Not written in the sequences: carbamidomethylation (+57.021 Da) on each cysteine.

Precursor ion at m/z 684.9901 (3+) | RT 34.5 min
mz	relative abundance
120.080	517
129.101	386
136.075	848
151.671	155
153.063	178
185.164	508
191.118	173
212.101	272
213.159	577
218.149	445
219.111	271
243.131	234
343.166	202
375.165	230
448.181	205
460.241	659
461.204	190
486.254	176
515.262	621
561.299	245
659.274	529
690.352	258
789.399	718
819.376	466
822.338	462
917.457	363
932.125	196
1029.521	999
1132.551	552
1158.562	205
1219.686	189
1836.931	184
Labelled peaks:
218.15,y2
789.40,y7
917.46,y8
1132.55,y11
219.11,b2
448.18,b4
659.27,b6
822.34,b7
129.10,y1-H2O
191.12,a2
212.10,PN internal
375.17,PNY internal
120.08,imm F
136.08,imm Y
Top candidate: FANDPNYVGSAQEEEAIAK
Confidence: fairly high
Not ruled out: n/a
Formula: C89H133N23O33
Matched intensity: 49%
Backbone bonds with an ion: 8 of 18
Protein's organism: Caenorhabditis elegans
Neutral mass: 2051.948 Da

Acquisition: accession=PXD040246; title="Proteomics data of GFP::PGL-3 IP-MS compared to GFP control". The sample was sourced from Caenorhabditis elegans. Conditions of this sample: material: embryos; treatment: heat stress (26 °C); extract: GFP-Trap immunoprecipitation. Enzyme used for proteolysis: trypsin. Precursors were fragmented using HCD; instrument: Orbitrap Exploris 480.